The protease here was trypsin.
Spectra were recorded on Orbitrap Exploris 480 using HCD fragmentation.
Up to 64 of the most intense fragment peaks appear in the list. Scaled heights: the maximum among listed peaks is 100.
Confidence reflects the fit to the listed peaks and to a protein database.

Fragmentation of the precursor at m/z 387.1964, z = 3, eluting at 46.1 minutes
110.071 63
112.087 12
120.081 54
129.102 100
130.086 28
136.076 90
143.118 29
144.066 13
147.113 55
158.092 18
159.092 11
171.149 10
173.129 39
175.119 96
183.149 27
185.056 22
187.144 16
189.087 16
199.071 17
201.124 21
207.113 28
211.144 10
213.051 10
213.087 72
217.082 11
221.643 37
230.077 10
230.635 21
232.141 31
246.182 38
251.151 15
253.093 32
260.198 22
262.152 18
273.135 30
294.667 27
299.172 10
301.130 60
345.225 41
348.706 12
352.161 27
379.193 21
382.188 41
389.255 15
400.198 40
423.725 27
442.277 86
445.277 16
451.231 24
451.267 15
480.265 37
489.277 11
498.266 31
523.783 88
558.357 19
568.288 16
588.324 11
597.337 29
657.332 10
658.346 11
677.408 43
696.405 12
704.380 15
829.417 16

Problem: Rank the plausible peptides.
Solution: DNSFVVHDVK (confident, 99%)

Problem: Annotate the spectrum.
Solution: 129.102 [y1-18]; 110.071 [H immonium]; 147.113 [y1]; 120.081 [F immonium]; 246.182 [y2]; 498.266 [y4]; 597.337 [y5]; 130.086 [y1-17]; 352.161 [VHD internal]; 451.231 [VVHD internal]; 348.706 [y6^2]; 696.405 [y6]; 213.051 [b2-17]; 299.172 [y5^2]; 230.077 [b2]

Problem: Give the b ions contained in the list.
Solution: b2.

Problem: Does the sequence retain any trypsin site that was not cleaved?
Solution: No.

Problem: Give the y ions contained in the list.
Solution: y1, y2, y4, y5 and y6.